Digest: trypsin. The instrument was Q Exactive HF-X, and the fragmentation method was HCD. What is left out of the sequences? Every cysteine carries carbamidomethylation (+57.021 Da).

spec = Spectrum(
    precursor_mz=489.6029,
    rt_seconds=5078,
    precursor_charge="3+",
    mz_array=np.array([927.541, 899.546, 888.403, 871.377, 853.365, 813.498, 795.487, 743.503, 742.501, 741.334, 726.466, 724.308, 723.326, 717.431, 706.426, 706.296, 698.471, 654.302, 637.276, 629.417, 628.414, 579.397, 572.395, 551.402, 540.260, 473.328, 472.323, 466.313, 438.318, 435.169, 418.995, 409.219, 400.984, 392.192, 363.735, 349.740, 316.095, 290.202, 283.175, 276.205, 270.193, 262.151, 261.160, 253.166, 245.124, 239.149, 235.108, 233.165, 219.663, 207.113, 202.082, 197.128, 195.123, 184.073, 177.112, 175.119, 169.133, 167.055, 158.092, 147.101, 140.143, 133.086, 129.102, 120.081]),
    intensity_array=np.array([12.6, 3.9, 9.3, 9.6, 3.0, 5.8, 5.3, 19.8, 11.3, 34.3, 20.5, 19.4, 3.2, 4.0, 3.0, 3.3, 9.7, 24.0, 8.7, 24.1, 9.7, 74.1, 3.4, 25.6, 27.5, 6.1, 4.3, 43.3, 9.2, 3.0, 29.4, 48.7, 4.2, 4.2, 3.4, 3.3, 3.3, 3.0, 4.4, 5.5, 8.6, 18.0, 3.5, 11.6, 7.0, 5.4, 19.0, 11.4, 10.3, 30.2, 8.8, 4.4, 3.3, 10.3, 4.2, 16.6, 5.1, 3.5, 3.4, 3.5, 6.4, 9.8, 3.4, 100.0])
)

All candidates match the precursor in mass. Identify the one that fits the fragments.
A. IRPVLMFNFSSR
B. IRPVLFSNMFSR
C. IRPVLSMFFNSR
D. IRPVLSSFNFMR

Option B: IRPVLFSNMFSR.

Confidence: very high, 99%
Assigned peaks: 175.119 y1; 262.151 y2; 409.219 y3; 540.260 y4; 654.302 y5; 741.334 y6; 888.403 y7; 270.193 b2; 466.313 b4; 579.397 b5; 290.202 b5++; 726.466 b6; 363.735 b6++; 813.498 b7; 927.541 b8; 158.092 y1-NH3; 245.124 y2-NH3; 392.192 y3-NH3; 637.276 y5-NH3; 723.326 y6-H2O; 724.308 y6-NH3; 871.377 y7-NH3; 253.166 b2-NH3; 795.487 b7-H2O; 438.318 a4; 551.402 a5; 698.471 a6; 899.546 a8; 169.133 int PV-CO; 184.073 int SN-H2O; 197.128 int PV; 202.082 int SN; 207.113 int FS-CO; 233.165 int LF-CO; 235.108 int FS; 261.160 int LF; 120.081 immonium F